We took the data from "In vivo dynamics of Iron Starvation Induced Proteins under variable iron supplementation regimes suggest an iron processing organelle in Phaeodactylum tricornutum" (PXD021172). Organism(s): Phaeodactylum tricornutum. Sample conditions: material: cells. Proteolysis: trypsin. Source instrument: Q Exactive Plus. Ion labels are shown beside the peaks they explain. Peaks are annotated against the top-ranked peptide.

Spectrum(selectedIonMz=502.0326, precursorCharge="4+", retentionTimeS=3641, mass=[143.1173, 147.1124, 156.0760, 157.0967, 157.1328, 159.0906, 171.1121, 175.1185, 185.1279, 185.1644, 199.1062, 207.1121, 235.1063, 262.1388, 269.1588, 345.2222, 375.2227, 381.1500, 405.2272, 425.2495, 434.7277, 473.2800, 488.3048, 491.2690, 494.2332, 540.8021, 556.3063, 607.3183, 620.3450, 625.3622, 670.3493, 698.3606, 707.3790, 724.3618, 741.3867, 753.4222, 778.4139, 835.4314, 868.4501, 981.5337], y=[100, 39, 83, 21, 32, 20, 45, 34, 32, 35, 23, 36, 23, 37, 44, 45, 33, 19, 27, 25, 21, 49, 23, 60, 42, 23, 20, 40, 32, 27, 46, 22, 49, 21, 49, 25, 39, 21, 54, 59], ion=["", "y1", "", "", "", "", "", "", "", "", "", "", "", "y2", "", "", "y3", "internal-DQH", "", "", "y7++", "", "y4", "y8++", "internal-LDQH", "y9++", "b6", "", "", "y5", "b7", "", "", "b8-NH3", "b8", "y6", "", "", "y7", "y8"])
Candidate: AKADLGNALAVLDQHLLDK
Confidence: 99%
Theoretical neutral mass: 2004.1004 Da | Precursor mass error: +0.5 ppm | Explained intensity: 41% | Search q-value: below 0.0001 | Taxon: Phaeodactylum tricornutum | Residues the ladder does not order: A1-G6, L9-A10